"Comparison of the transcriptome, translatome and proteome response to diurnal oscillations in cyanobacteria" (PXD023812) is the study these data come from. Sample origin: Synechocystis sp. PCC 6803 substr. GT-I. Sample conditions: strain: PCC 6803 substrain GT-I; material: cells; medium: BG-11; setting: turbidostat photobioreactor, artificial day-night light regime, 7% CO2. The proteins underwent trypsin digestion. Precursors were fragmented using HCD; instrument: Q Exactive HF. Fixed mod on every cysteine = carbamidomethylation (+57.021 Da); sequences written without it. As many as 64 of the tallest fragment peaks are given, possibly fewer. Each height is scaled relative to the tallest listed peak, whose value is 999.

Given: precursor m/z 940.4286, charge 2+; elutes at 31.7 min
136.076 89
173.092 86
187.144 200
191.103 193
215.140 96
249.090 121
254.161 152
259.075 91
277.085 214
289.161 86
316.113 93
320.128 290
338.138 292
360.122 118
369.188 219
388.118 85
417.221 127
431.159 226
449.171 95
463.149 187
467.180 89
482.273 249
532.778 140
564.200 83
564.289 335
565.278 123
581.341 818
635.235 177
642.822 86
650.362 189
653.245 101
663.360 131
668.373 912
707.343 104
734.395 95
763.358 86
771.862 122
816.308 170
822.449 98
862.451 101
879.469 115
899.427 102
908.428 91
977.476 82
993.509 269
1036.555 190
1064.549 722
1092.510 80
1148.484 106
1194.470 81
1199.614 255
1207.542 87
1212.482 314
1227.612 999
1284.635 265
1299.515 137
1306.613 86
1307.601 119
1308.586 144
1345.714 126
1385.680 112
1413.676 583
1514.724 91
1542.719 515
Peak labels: 191.10: y2, 338.14: y3, 467.18: y4, 653.25: y6, 816.31: y7, 1212.48: y12, 1299.52: y13, 254.16: b2, 369.19: b3, 482.27: b4, 581.34: b5, 668.37: b6, 822.45: b8, 879.47: b9, 993.51: b10, 1064.55: b11, 532.78: b11^2+, 1227.61: b12, 1284.64: b13, 642.82: b13^2+, 1413.68: b14, 707.34: b14^2+, 1542.72: b15, 771.86: b15^2+, 173.09: y2-H2O, 320.13: y3-H2O, 449.17: y4-H2O, 635.24: y6-H2O, 1148.48: y12-CH4SO, 1194.47: y12-H2O, 650.36: b6-H2O, 1036.56: a11, 1199.61: a12, 1385.68: a14, 1514.72: a15, 908.43: p-CH4SO^2+, 249.09: int. M(+15.99)T, 259.08: int. EM(+15.99)-H2O, 277.09: int. EM(+15.99), 316.11: int. GEE, 463.15: int. GEEM(+15.99), 136.08: imm. Y
Call: RPDIVSPGGNAYGEEM(+15.99)TA
Reliability: very high
Modified residues: oxidation on M16 | Matched intensity: 79% | Bond coverage: 14 of 17 | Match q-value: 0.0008 | Measured neutral mass: 1878.843 Da | Residues the ladder does not order: R1-P2, P7-G8, T17-A18